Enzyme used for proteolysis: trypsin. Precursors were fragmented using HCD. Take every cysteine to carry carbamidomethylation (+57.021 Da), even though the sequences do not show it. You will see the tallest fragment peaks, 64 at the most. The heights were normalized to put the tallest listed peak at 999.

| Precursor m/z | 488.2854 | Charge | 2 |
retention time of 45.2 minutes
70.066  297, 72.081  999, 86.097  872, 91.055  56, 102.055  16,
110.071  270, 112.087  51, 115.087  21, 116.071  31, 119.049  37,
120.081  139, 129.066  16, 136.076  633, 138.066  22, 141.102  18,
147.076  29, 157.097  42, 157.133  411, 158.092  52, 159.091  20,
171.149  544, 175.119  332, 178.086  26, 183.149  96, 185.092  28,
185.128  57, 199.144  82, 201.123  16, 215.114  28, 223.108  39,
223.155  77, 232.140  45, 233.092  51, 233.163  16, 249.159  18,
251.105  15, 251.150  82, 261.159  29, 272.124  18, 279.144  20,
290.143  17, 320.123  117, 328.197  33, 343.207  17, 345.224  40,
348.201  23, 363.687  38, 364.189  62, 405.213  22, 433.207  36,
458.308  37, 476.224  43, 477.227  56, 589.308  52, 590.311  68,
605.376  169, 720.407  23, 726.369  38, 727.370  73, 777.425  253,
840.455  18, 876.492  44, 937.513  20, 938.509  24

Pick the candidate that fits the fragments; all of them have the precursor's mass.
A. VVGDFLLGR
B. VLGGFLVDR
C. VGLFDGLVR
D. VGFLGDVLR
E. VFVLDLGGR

Best fit: A
b and y ion matches: 9 for A, 3 for B, 4 for C, 4 for D and 3 for E.

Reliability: 99%
Interpreted peaks:
ion	m/z
immonium V	72.081
immonium L/I	86.097
immonium R-NH3	112.087
immonium F	120.081
internal VG	157.097
y1-NH3	158.092
a2	171.149
y1	175.119
b2	199.144
y2-NH3	215.114
y2	232.140
internal FL-CO	233.163
internal FL	261.159
internal VGD	272.124
internal GDF	320.123
y3-NH3	328.197
y3	345.224
internal GDFL	433.207
y4	458.308
y5	605.376
y6	720.407
y7	777.425
y8	876.492